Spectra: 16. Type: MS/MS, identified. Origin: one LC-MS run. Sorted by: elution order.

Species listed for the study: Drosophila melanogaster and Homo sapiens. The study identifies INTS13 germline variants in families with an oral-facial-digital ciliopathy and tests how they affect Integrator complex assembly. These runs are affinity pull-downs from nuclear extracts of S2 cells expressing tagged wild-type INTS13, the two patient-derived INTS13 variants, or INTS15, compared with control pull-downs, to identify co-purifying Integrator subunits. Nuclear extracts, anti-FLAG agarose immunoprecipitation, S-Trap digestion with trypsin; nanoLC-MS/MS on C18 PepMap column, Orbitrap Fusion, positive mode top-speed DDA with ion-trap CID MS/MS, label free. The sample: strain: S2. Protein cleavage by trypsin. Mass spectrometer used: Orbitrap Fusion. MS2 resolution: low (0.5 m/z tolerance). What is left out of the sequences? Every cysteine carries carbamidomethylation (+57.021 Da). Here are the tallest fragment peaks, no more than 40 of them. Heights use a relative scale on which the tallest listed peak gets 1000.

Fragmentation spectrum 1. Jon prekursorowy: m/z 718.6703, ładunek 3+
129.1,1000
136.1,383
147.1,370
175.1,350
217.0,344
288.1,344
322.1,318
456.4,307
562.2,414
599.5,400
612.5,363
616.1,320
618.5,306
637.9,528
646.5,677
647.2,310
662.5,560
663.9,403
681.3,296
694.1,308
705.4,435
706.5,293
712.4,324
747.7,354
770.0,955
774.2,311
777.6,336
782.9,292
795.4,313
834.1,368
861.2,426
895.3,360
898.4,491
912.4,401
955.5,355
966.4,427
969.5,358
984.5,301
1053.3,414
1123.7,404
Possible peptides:
#1 SEAAKEPDSSVSASNKDEFR [confident, 99%]
Modified residues: none | Intensity explained: 38% | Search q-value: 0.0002 | Taxon: Drosophila melanogaster | Precursor neutral mass: 2152.989 Da
Assigned peaks: y1 = 175.1; y2 = 322.1; y5 = 694.1; y7 = 895.3; y8 = 966.4; y9 = 1053.3; y12^2 = 663.9; y14^2 = 770.0; y15^2 = 834.1; y16^2 = 898.4; y16^3 = 599.5; y18^2 = 969.5; b2 = 217.0; b3 = 288.1; b6 = 616.1

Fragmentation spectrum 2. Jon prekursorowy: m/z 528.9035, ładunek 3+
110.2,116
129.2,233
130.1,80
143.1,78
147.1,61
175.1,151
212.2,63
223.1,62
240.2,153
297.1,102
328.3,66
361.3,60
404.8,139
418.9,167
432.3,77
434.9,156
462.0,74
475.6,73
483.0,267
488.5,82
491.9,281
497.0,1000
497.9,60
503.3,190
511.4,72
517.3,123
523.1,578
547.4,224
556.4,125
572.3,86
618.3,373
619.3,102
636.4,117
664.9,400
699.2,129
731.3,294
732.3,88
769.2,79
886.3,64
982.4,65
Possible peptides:
#1 QQGCEGGHLDAAWR [confident, 99%]
Modified residues: only the fixed ones | Intensity explained: 67% | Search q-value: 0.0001 | Taxon: Drosophila melanogaster | Precursor neutral mass: 1583.689 Da
Assigned peaks: y1 = 175.1; y2 = 361.3; y3 = 432.3; y4 = 503.3; y5 = 618.3; y6 = 731.3; y7^2 = 434.9; y9 = 982.4; y9^2 = 491.9; y9^3 = 328.3; y10^2 = 556.4; y11^2 = 636.4; y12^2 = 664.9; b2^2 = 129.2; y9-H2O^2 = 483.0; y10-H2O^2 = 547.4; b2-NH3 = 240.2; b3-NH3 = 297.1; b7-H2O = 699.2; b8-H2O^2 or y11-H2O^3 = 418.9; prec-H2O^3 = 523.1; imm. H = 110.2; y5+i = 619.3; y6+i = 732.3

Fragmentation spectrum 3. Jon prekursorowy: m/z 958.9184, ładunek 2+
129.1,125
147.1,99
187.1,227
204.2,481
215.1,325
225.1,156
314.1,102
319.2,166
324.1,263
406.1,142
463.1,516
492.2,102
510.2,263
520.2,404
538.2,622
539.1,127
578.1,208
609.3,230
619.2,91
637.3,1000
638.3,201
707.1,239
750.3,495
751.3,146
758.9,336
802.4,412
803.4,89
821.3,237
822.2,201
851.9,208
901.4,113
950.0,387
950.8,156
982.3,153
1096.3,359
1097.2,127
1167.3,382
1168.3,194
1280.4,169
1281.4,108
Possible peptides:
#1 DVVSHVIANCDEDGSDGK [confident, 99%]
Modified residues: only the fixed ones | Intensity explained: 93% | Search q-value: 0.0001 | Taxon: Drosophila melanogaster | Precursor neutral mass: 1915.822 Da
Assigned peaks: y1 = 147.1; y2 = 204.2; y3 = 319.2; y4 = 406.1; y5 = 463.1; y6 = 578.1; y7 = 707.1; y8 = 822.2; y9 = 982.3; y10 = 1096.3; y11 = 1167.3; y12 = 1280.4; y14^2 = 758.9; y15^2 = 802.4; y16^2 = 851.9; y17^2 = 901.4; b2 = 215.1; b3 = 314.1; b5 = 538.2; b6 = 637.3; b7 = 750.3; b8 = 821.3; y1-H2O = 129.1; b5-H2O = 520.2; b6-H2O = 619.2; a5 = 510.2; a6 = 609.3; a2 or y2-NH3 = 187.1; prec-H2O^2 = 950.0; b5+i = 539.1; b6+i = 638.3; b7+i = 751.3; y10+i = 1097.2; y11+i = 1168.3; y12+i = 1281.4

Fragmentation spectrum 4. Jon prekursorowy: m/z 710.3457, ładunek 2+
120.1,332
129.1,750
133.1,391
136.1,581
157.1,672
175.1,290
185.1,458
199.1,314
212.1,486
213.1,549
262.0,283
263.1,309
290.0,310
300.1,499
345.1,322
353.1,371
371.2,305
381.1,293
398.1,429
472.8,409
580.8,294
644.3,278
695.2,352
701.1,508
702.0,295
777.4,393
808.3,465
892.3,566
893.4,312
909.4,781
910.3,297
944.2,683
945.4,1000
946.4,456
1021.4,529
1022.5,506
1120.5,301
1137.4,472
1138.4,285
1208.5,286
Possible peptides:
#1 NPADITLNEYNR [confident, 99%]
Modified residues: none | Intensity explained: 40% | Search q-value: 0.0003 | Taxon: Drosophila melanogaster | Precursor neutral mass: 1418.677 Da
Assigned peaks: y1 = 175.1; y5 = 695.2; y6 = 808.3; y7 = 909.4; y8 = 1022.5; y9 = 1137.4; y10 = 1208.5; b2 = 212.1; b4 = 398.1; y1-H2O = 157.1; y11-H2O^2 = 644.3; b4-NH3 = 381.1; prec-H2O^2 = 701.1; imm. Y = 136.1; y7+i = 910.3; y9+i = 1138.4

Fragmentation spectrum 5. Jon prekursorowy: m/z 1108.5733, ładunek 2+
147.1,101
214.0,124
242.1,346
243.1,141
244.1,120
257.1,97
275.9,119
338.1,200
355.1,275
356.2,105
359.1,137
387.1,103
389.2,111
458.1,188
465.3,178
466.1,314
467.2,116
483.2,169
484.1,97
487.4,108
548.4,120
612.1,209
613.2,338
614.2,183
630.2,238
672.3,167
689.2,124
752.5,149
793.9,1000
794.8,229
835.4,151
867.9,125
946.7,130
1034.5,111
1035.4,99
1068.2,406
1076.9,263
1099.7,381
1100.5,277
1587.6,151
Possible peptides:
#1 QLLQM[Oxidation]PPETQAQYGQQLVK [confident, 99%]
Modified residues: oxidation on M5 | Intensity explained: 57% | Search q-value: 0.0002 | Taxon: Drosophila melanogaster | Precursor neutral mass: 2215.132 Da
Assigned peaks: y1 = 147.1; y3 = 359.1; y4 = 487.4; y6 = 672.3; y7 = 835.4; y9 = 1034.5; y14^2 = 793.9; y15^2 = 867.9; b2 = 242.1; b3 = 355.1; b4 = 483.2; b5 = 630.2; b3-NH3 = 338.1; b4-H2O = 465.3; b4-NH3 = 466.1; b5-NH3 = 613.2; a2 = 214.0; prec-H2O^2 = 1099.7; b4-NH3+i = 467.2

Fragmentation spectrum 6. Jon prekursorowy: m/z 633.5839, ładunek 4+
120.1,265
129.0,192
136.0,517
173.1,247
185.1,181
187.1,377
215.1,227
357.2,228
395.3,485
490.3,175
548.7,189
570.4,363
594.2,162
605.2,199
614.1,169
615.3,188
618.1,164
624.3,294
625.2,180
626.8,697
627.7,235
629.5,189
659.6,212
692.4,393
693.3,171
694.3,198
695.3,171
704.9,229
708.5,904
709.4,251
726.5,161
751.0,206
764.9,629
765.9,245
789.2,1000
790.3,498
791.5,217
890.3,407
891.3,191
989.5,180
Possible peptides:
#1 KREPLPTMDAIYLITPSDESVR [confident, 99%]
Modified residues: none | Intensity explained: 60% | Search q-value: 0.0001 | Taxon: Drosophila melanogaster | Precursor neutral mass: 2530.306 Da
Assigned peaks: y4 = 490.3; y5 = 605.2; y6 = 692.4; y7 = 789.2; y7^2 = 395.3; y8 = 890.3; b5 = 624.3; b10^2 = 570.4; b11^2 = 626.8; b12^2 = 708.5; b13^2 = 764.9; b16^3 = 614.1; b11-H2O^2 = 618.1; imm. Y = 136.0; y6+i = 693.3; y7+i = 790.3; y8+i = 891.3

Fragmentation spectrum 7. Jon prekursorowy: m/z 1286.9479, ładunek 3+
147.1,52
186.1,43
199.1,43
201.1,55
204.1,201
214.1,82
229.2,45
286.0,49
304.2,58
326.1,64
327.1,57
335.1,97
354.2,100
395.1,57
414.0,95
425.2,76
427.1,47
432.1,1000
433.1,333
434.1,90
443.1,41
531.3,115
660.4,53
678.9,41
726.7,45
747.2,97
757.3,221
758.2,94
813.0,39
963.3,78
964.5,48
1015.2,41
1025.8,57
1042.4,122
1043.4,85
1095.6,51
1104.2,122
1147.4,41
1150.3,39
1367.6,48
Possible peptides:
#1 AAAASAASRPSTPDITPSPLDTQENIFGESESEVPMGK [probable, 90%]
Modified residues: none | Intensity explained: 78% | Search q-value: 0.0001 | Taxon: Drosophila melanogaster | Precursor neutral mass: 3857.822 Da
Assigned peaks: y1 = 147.1; y2 = 204.1; y3 = 335.1; y4 = 432.1; y5 = 531.3; y6 = 660.4; y7 = 747.2; y9 = 963.3; y21^2 = 1147.4; b3 = 214.1; b6 = 443.1; b9 = 757.3; b12 = 1042.4; b15 = 1367.6; y4-H2O = 414.0; b5-H2O = 354.2; b6-H2O = 425.2; b23^2 or y20^2 = 1104.2; y4+i = 433.1; b9+i = 758.2; y9+i = 964.5; b12+i = 1043.4

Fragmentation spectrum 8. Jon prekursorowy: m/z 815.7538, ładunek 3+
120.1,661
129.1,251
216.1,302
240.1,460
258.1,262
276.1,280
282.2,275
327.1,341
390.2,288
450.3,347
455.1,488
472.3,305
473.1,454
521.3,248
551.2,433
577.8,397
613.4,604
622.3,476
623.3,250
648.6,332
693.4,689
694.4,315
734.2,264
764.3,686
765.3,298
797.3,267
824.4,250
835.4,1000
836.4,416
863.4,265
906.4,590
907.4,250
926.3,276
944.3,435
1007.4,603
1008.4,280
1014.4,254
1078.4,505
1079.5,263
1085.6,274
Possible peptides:
#1 EQSQPSSSLPIAAAATAAAAATTTTK [probable, 90%]
Modified residues: none | Intensity explained: 71% | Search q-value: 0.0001 | Taxon: Drosophila melanogaster | Precursor neutral mass: 2444.240 Da
Assigned peaks: y4 = 450.3; y5 = 551.2; y5^2 = 276.1; y6 = 622.3; y7 = 693.4; y8 = 764.3; y9 = 835.4; y10 = 906.4; y11 = 1007.4; y12 = 1078.4; b2 = 258.1; b4 = 473.1; b9 = 944.3; b10^2 = 521.3; b13^2 = 648.6; y24-H2O^2 = 1085.6; b3-H2O = 327.1; b4-H2O = 455.1; b9-H2O = 926.3; b17-H2O^2 or b17-NH3^2 = 797.3; y6+i = 623.3; y7+i = 694.4; y8+i = 765.3; y9+i = 836.4; y10+i = 907.4; y11+i = 1008.4; y12+i = 1079.5

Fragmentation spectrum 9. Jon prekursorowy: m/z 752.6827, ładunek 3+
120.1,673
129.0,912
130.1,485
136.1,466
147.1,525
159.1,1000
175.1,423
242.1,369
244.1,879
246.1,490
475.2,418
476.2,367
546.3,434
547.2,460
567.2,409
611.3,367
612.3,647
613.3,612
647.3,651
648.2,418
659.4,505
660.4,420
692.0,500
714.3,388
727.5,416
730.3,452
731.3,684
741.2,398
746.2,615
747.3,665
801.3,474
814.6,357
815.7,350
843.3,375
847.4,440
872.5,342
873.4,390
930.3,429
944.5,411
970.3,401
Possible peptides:
#1 WMNMGFEEDELKPYIEPK [probable, 90%]
Modified residues: none | Intensity explained: 32% | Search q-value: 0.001 | Taxon: Drosophila melanogaster | Precursor neutral mass: 2255.026 Da
Assigned peaks: y1 = 147.1; y2 = 244.1; y6 = 746.2; y14^2 = 847.4; y16^2 = 970.3; b11^2 = 692.0; y1-H2O = 129.0; imm. F = 120.1; imm. Y = 136.1; imm. W = 159.1

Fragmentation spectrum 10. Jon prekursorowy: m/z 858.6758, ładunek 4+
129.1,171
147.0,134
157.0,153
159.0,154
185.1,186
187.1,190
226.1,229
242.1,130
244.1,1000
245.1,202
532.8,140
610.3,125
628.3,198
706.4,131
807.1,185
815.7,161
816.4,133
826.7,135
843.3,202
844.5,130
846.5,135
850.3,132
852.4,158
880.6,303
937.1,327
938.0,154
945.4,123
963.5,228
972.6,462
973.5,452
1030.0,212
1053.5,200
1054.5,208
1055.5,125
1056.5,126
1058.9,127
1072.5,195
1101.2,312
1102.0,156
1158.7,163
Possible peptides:
#1 LAGWTVTMQENGSIAIESVEVKVEEDEKDPK [probable, 90%]
Modified residues: none | Intensity explained: 56% | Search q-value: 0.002 | Taxon: Drosophila melanogaster | Precursor neutral mass: 3430.674 Da
Assigned peaks: y1 = 147.0; y2 = 244.1; y15^2 = 880.6; y16^2 = 937.1; y17^2 = 972.6; y19^2 = 1072.5; y20^2 = 1101.2; b2 = 185.1; b3 = 242.1; b6 = 628.3; b18^2 = 945.4; b20^2 = 1058.9; y1-H2O = 129.1; y2-H2O = 226.1; y17-H2O^2 = 963.5; b6-H2O = 610.3; a2 = 157.0; y22^3 or y14^2 = 815.7; imm. W = 159.0

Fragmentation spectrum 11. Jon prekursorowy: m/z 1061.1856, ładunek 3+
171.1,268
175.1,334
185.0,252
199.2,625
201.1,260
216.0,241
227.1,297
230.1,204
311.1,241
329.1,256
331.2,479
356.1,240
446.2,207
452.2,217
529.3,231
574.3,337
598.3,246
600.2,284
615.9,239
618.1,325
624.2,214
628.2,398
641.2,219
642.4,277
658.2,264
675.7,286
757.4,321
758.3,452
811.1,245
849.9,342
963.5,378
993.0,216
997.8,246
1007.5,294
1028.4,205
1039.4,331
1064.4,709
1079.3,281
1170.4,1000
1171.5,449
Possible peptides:
#1 ISQLWTVNNAAGVDADENLPEWAIENPSK [probable, 90%]
Modified residues: none | Intensity explained: 38% | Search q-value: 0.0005 | Taxon: Drosophila melanogaster | Precursor neutral mass: 3180.535 Da
Assigned peaks: y3 = 331.2; y5 = 574.3; y7 = 758.3; y10 = 1170.4; y11^2 = 642.4; b2 = 201.1; b3 = 329.1; b5 = 628.2; y2-H2O = 216.0; b3-H2O = 311.1; a5 or b11^2 = 600.2; y19^2 or a9 = 1028.4; y10+i = 1171.5

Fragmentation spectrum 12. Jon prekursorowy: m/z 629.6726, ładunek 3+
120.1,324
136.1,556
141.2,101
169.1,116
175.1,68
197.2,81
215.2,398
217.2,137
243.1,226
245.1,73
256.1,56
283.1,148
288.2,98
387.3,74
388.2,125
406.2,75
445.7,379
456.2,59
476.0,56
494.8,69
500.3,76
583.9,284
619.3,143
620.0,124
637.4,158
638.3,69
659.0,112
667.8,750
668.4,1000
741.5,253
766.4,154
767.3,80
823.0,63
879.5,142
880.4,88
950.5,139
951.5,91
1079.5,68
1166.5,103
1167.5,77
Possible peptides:
#1 ELYFPASEALEHLVLR [confident, 99%]
Modified residues: none | Intensity explained: 74% | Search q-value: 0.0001 | Precursor neutral mass: 1885.996 Da
Assigned peaks: y1 = 175.1; y2 = 288.2; y3 = 387.3; y4 = 500.3; y5 = 637.4; y6 = 766.4; y7 = 879.5; y8 = 950.5; y8^2 = 476.0; y9 = 1079.5; y10 = 1166.5; y10^2 = 583.9; y11^2 = 619.3; y12^2 = 667.8; y12^3 = 445.7; y13^2 = 741.5; y13^3 = 494.8; y14^2 = 823.0; b2 = 243.1; b3 = 406.2; y12-H2O^2 = 659.0; b3-H2O = 388.2; a2 = 215.2; imm. F = 120.1; imm. Y = 136.1; y5+i = 638.3; y6+i = 767.3; y7+i = 880.4; y8+i = 951.5; y10+i = 1167.5

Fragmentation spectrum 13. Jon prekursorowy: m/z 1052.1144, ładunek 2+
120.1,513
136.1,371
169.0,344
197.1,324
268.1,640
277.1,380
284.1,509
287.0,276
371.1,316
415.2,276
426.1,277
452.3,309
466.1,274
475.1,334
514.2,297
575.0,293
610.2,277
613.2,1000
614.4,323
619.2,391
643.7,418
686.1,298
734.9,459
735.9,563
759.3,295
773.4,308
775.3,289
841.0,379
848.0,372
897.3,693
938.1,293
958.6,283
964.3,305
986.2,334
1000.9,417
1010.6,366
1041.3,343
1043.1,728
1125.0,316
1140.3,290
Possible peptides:
#1 LAFYDVLGTLIKPSTLVPR [probable, 90%]
Modified residues: none | Intensity explained: 23% | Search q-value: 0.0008 | Precursor neutral mass: 2102.214 Da
Assigned peaks: y3 = 371.1; y8 = 897.3; y9 = 1010.6; b5 = 610.2; y4-H2O = 466.1; prec-H2O^2 = 1043.1; imm. F = 120.1; imm. Y = 136.1

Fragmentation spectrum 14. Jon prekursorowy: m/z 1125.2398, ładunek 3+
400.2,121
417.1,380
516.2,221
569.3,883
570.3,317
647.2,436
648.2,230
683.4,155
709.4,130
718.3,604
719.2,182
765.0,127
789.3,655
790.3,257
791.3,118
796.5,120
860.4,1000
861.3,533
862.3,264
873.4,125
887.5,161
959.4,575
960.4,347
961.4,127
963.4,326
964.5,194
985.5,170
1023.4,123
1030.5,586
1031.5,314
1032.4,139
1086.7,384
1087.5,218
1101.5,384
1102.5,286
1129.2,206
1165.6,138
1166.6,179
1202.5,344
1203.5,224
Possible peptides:
#1 ILMPHPQALQYTSEYLTNATAAVAAAMVNQR [probable, 90%]
Modified residues: none | Intensity explained: 67% | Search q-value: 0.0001 | Taxon: Drosophila melanogaster | Precursor neutral mass: 3372.698 Da
Assigned peaks: y3 = 417.1; y4 = 516.2; y5 = 647.2; y6 = 718.3; y7 = 789.3; y8 = 860.4; y9 = 959.4; y10 = 1030.5; y11 = 1101.5; y12 = 1202.5; b19^2 = 1086.7; y3-NH3 = 400.2; b17-NH3^2 or b17-H2O^2 = 985.5; y5+i = 648.2; y6+i = 719.2; y7+i = 790.3; y8+i = 861.3; y9+i = 960.4; y10+i = 1031.5; y11+i = 1102.5; y12+i = 1203.5

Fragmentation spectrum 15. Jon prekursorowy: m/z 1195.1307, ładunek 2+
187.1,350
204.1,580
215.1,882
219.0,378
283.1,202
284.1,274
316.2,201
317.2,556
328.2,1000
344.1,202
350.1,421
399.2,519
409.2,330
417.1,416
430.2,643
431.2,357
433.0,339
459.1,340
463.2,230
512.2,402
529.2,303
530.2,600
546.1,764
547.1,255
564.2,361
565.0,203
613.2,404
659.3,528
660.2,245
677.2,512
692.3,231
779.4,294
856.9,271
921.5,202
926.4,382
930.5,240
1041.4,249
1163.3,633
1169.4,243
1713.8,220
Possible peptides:
#1 TLIMAM[Oxidation]PVSFLQDFSYVLLGK [confident, 98%]
Modified residues: oxidation on M6 | Intensity explained: 57% | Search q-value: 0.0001 | Taxon: Drosophila melanogaster | Precursor neutral mass: 2388.247 Da
Assigned peaks: y2 = 204.1; y3 = 317.2; y4 = 430.2; y5 = 529.2; y6 = 692.3; y7 = 779.4; y8 = 926.4; y9 = 1041.4; y10 = 1169.4; y15^2 = 856.9; y16^2 = 930.5; b2 = 215.1; b3 = 328.2; b4 = 459.1; b5 = 530.2; b6 = 677.2; y16-H2O^2 = 921.5; b5-H2O = 512.2; b6-H2O = 659.3; a2 = 187.1; b6-H2O+i = 660.2

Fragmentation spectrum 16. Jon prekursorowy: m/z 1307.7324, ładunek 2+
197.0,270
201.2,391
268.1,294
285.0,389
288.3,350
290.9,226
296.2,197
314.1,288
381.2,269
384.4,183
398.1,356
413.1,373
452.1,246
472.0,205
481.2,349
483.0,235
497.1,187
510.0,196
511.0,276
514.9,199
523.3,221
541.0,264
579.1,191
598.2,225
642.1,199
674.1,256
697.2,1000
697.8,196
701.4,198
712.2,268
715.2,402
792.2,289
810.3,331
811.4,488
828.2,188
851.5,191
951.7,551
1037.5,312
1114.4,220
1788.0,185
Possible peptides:
#1 AEIVSNTIPVVLLIDTFDVVTLDK [probable, 90%]
Modified residues: none | Intensity explained: 35% | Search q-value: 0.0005 | Taxon: Drosophila melanogaster | Precursor neutral mass: 2613.450 Da
Assigned peaks: y6 = 674.1; y9 = 1037.5; b2 = 201.2; b3 = 314.1; b4 = 413.1; b7 = 715.2; b8 = 828.2; b7-H2O = 697.2; b8-H2O = 810.3; b8-NH3 = 811.4